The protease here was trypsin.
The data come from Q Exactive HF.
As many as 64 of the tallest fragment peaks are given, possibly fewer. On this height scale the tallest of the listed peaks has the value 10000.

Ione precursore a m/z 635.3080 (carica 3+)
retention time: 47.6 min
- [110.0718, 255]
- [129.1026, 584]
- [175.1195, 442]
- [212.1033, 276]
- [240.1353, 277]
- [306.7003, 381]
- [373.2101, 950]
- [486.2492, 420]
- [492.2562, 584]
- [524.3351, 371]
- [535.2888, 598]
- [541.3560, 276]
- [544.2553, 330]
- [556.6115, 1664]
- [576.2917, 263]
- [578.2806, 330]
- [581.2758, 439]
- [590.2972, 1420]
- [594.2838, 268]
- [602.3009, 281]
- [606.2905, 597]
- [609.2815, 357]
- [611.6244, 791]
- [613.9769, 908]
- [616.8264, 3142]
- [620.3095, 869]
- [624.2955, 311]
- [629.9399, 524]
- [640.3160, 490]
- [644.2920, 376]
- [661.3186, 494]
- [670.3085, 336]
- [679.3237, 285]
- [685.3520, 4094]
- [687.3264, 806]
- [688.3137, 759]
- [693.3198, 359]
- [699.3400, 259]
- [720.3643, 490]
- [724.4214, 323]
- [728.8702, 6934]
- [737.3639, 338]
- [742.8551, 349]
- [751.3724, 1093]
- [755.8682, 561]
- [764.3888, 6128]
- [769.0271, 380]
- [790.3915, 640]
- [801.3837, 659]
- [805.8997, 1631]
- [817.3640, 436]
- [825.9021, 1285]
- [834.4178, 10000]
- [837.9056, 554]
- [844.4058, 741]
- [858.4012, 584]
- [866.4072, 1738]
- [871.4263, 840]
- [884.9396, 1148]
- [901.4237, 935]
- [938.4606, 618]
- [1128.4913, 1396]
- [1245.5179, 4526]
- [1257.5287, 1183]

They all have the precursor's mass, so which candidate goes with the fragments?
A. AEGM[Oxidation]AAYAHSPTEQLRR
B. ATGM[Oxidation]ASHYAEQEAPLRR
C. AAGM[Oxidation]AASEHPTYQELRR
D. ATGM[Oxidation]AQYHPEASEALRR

Best fit: B

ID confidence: 0.99
Peaks accounted for: 110.0718 H immonium; 175.1195 y1; 212.1033 b3-H2O; 306.7003 y5++; 524.3351 y4-NH3; 535.2888 y9++; 541.3560 y4; 611.6244 y16+++; 613.9769 prec-CH4SO+++; 616.8264 y10++; 685.3520 y11++; 720.3643 y12-NH3++; 724.4214 y6-NH3; 728.8702 y12++; 755.8682 y13-NH3++; 764.3888 y13++; 834.4178 y15-CH4SO++; 837.9056 y14++; 866.4072 y15++